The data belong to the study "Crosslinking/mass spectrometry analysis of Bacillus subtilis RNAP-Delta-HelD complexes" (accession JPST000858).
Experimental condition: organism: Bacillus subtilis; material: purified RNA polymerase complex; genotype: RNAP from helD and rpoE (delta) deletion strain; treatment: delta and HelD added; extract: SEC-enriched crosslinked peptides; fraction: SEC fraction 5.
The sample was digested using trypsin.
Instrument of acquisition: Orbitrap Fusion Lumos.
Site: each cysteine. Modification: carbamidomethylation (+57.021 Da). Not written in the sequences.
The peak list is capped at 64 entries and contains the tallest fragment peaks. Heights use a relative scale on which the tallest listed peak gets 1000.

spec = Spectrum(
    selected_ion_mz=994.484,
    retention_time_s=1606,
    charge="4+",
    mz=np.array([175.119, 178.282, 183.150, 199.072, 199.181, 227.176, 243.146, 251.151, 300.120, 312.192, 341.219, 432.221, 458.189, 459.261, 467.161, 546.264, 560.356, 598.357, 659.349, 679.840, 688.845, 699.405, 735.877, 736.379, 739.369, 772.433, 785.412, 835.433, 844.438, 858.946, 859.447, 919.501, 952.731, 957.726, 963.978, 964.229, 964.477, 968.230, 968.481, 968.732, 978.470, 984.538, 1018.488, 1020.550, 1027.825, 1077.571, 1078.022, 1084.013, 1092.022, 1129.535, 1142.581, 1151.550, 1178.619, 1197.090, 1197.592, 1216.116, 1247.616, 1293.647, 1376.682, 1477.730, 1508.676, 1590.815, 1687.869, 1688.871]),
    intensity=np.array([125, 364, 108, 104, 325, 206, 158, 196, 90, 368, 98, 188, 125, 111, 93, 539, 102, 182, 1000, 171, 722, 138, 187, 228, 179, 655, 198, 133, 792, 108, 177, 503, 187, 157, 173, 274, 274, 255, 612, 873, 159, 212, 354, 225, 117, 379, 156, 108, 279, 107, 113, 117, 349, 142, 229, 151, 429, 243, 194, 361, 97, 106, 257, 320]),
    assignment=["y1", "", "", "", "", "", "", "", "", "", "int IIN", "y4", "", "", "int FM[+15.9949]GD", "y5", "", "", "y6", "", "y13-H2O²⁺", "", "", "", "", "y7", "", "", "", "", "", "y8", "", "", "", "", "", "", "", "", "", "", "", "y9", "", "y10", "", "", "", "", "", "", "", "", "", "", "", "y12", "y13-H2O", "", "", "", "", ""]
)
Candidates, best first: {"LQNKETGELKEQEVFM[+15.9949]GDFPLMTESGTFIINGAER": "toss-up, 45%", "LQNKETGELKEQEVFMGDFPLM[+15.9949]TESGTFIINGAER": "toss-up, 45%"}
Localization is not certain.
Observed mass: 3973.907 Da